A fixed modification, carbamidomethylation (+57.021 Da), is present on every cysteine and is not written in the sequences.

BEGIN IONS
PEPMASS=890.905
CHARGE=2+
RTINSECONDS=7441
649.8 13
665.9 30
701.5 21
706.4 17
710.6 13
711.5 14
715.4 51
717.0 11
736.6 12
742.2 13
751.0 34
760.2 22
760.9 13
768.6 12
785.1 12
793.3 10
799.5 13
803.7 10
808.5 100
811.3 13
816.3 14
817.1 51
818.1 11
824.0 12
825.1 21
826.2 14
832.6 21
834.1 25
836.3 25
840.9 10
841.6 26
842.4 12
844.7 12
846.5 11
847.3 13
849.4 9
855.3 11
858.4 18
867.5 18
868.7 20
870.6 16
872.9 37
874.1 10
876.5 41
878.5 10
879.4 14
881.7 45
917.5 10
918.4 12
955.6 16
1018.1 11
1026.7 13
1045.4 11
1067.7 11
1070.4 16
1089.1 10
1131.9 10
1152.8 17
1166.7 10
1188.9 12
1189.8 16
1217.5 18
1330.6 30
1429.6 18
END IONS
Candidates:
1. MGSM(+15.99)APGHVADFLVADF (0.60)
2. M(+15.99)GSMAPGHVADFLVADF (0.35)
Protein match: Ketohexokinase (KHK, P50053)
Measured neutral mass: 1779.795 Da
Fragment matches (best match): 808.5 b16++ | 715.4 b14++ | 881.7 precursor-H2O++ | 751.0 b15++ | 665.9 b13++ | 1330.6 b13 | 1217.5 b12 | 1429.6 b14 | 1070.4 b11 | 955.6 b10 | 711.5 y6 | 785.1 b8

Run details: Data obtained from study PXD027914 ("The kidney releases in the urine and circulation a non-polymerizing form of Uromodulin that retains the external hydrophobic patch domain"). Sample species: Homo sapiens. Recorded for this sample: method: Orbitrap Fusion Lumos, chymotrypsin digest, CID. Digestion was done with chymotrypsin. Method used for fragmentation: CID. Fragments were measured at unit resolution, so match them within 0.5 m/z.